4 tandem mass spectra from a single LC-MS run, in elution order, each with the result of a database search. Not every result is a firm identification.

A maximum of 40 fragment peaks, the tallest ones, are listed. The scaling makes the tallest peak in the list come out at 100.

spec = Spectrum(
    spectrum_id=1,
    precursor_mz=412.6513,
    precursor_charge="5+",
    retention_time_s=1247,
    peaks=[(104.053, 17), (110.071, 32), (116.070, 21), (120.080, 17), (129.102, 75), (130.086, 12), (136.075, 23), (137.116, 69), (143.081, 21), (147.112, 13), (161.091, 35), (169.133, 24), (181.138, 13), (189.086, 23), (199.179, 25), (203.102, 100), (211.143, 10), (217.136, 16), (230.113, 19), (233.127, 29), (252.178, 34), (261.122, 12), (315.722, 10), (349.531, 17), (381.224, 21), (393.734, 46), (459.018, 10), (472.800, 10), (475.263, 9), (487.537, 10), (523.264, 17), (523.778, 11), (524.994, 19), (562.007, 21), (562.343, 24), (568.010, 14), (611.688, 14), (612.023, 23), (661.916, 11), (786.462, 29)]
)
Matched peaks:
mz,ion
104.05,M immonium
110.07,H immonium
129.10,y(1)-H2O
130.09,y(1)-NH3
147.11,y(1)
199.18,a(2)
315.72,y(5)++
472.80,y(8)++
524.99,y(13)+++
568.01,y(14)+++
611.69,y(15)+++
612.02,y(15)+++ isotope
661.92,y(11)++
Likeliest peptide: ILMEHIHKLKADKARKK [fairly confident, 90%]
Share of listed intensity explained: 29%
Cleavages seen: 7 of 16
Organism: Homo sapiens
Observed mass: 2058.220 Da

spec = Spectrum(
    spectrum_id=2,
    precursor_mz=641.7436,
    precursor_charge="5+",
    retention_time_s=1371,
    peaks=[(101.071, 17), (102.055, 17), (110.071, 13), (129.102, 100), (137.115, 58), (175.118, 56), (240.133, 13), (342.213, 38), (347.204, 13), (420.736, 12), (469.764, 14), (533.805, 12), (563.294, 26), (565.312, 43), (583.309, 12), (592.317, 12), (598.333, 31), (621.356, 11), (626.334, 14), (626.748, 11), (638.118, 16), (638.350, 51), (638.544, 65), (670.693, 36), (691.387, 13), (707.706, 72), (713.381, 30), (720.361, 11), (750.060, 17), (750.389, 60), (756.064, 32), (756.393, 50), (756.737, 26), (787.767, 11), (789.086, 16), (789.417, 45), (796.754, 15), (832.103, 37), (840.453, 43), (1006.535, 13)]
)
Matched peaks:
mz,ion
101.07,Q immonium
102.06,E immonium
110.07,H immonium
175.12,y(1)
347.20,b(6)-H2O++
420.74,b(7)++
469.76,y(7)++
533.81,y(8)++
598.33,b(5)
638.35,precursor-NH3^5
670.69,b(17)+++
713.38,y(17)+++
756.06,y(18)+++
756.39,b(19)+++
789.09,y(19)+++
832.10,y(20)+++
840.45,b(7)
Likeliest peptide: RKPDTIEVQQMKAQAREEKHQKQLER [fairly confident, 90%]
Share of listed intensity explained: 41%
Cleavages seen: 9 of 25
Observed mass: 3203.682 Da

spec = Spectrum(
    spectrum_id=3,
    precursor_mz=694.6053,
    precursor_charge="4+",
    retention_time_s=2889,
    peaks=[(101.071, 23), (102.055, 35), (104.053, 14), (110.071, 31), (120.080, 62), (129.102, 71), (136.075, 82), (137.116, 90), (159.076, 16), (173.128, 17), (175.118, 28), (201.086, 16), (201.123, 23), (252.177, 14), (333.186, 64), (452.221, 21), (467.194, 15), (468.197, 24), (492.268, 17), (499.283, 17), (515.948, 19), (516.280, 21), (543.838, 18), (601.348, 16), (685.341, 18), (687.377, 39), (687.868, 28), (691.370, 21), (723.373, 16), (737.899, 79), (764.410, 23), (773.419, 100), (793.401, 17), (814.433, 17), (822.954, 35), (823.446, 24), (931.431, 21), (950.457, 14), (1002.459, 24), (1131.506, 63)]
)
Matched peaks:
mz,ion
102.06,E immonium
136.08,Y immonium
159.08,internal TG
175.12,y(1)
201.09,internal AE
333.19,y(3)
492.27,y(13)+++
515.95,y(14)+++
516.28,y(14)+++ isotope
543.84,y(9)++
601.35,y(10)++
687.38,y(12)++
737.90,y(13)++
764.41,y(14)-H2O++
773.42,y(14)++
814.43,y(15)-NH3++
822.95,y(15)++
931.43,b(7)
1002.46,b(8)
1131.51,b(9)
Likeliest peptide: GDYYRYLAEVATGDDKKRIIDSAR [fairly confident, 90%]
Share of listed intensity explained: 57%
Cleavages seen: 10 of 23
Organism: Homo sapiens
Observed mass: 2774.392 Da

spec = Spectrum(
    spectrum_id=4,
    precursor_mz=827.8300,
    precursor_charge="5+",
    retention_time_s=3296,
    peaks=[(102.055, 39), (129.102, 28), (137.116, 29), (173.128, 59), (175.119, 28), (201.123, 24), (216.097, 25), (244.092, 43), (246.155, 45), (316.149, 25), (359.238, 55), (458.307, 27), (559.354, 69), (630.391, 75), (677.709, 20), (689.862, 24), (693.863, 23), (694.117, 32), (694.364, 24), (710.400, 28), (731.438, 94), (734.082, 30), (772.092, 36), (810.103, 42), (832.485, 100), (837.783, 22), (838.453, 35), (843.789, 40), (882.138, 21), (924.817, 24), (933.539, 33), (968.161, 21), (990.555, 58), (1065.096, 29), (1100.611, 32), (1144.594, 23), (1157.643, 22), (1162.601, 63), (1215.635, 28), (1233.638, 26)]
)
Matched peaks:
mz,ion
102.06,E immonium
173.13,a(2)
175.12,y(1)
201.12,b(2)
216.10,internal NT
244.09,internal QD
246.16,y(2)
316.15,b(3)
359.24,y(3)
458.31,y(4)
559.35,y(5)
630.39,y(6)
710.40,b(19)+++
731.44,y(7)
734.08,b(20)+++
772.09,b(21)+++
810.10,b(22)+++
832.49,y(8)
843.79,b(23)+++
924.82,b(25)+++
933.54,y(9)
990.56,y(10)
1065.10,b(19)++
1100.61,b(20)++
1144.59,y(12)-H2O
1157.64,b(21)++
1162.60,y(12)
1215.64,y(13)-H2O
1233.64,y(13)
Likeliest peptide: SIDLKDKYKNIGAKLVQDVANNTNEEAGDGTTTATVLAR with an M+1 precursor [leaning, 80%]
Observed mass: 4134.114 Da (M+1 peak)

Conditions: Material from Homo sapiens was analysed. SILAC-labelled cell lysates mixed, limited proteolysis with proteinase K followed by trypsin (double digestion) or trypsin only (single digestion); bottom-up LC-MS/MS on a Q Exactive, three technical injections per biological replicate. Recorded for this sample: material: cell lysate; method: SILAC, Q Exactive; silac pair: MCF-10A vs MCF-7. Enzyme used for proteolysis: trypsin. Precursors were fragmented using HCD.